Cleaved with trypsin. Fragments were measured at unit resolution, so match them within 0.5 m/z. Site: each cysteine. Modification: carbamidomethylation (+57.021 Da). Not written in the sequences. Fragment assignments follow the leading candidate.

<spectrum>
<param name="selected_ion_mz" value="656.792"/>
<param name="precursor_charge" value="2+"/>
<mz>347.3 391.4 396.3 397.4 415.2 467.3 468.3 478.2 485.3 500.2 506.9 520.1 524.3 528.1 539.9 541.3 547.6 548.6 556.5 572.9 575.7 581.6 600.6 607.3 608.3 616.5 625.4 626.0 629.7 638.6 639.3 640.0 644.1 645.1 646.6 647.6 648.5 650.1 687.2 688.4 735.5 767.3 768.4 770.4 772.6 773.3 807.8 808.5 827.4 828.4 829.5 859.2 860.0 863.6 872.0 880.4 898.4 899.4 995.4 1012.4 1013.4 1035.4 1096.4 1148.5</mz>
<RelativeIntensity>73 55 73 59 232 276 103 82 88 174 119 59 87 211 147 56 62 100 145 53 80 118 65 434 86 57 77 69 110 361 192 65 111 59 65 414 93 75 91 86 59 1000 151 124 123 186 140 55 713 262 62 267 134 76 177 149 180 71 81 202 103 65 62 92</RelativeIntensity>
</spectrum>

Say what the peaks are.
391.4 [y3], 415.2 [b4-18], 528.1 [b5-18], 607.3 [y5], 608.3 [y5 M+1], 647.6 [prec-18^2], 767.3 [y6], 768.4 [y6 M+1], 880.4 [y7], 995.4 [y8], 1035.4 [b9-18], 1096.4 [y9], 1148.5 [b10-18]

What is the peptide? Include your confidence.
- ESTDICSEMIK, probability 0.99

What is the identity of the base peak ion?
The ion observed at m/z 767.3 is y6. It represents the last 6 residues (CSEMIK), charge 1+.

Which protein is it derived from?
Importin subunit alpha (CGI_10013833, K1Q8K2), residues 233 to 243 (other genes whose proteins hold it: 6).

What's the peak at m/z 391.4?
The peak at m/z 391.4 is assigned to y3, which represents the last 3 residues (MIK), charge 1+.